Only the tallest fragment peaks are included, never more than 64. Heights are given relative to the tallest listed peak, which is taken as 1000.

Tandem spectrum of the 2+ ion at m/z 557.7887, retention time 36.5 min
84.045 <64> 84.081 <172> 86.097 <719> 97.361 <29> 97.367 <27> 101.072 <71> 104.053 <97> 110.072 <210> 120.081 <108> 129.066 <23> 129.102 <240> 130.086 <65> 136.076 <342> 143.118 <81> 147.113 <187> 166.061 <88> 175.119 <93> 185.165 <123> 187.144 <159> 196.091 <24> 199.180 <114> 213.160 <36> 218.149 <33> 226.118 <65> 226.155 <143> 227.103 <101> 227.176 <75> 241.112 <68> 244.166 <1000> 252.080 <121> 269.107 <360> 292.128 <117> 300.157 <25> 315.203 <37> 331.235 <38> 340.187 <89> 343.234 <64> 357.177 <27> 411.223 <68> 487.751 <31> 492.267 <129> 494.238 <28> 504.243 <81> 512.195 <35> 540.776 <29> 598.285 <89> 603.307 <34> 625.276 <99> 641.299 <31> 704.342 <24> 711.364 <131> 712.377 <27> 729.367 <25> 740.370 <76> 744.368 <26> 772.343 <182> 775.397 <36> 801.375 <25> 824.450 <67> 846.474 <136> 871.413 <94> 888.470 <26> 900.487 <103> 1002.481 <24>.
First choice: MHGGEIFVPK [0.99]
Modifications: none | Monoisotopic mass: 1113.5641 Da | Precursor mass error: -1.1 ppm | Bond coverage: 7 of 9 | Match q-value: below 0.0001 | From protein: Polysaccharide biosynthesis protein CapD (Pden_0093, A1AY66) | Protein positions: 218-227 | Order taken from the database: G3-E5
Peak identities: 147.113 is y1; 244.166 is y2; 343.234 is y3; 846.474 is y8; 492.267 is y9++; 269.107 is b2; 512.195 is b5; 625.276 is b6; 772.343 is b7; 871.413 is b8; 129.102 is y1-H2O; 130.086 is y1-NH3; 226.155 is y2-H2O; 241.112 is a2; 300.157 is internal GEI; 357.177 is internal GGEI; 84.045 is Imm-E-H2O; 84.081 is Imm-K-NH3; 86.097 is Imm-L/I; 104.053 is Imm-M; 110.072 is Imm-H; 120.081 is Imm-F

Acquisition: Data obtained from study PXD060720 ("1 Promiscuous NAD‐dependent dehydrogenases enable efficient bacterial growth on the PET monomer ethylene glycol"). The sample material stems from Paracoccus denitrificans SD1. The sample: material: cells. Proteolysis: trypsin. Fragment spectra were generated by HCD and measured on Orbitrap Exploris 480.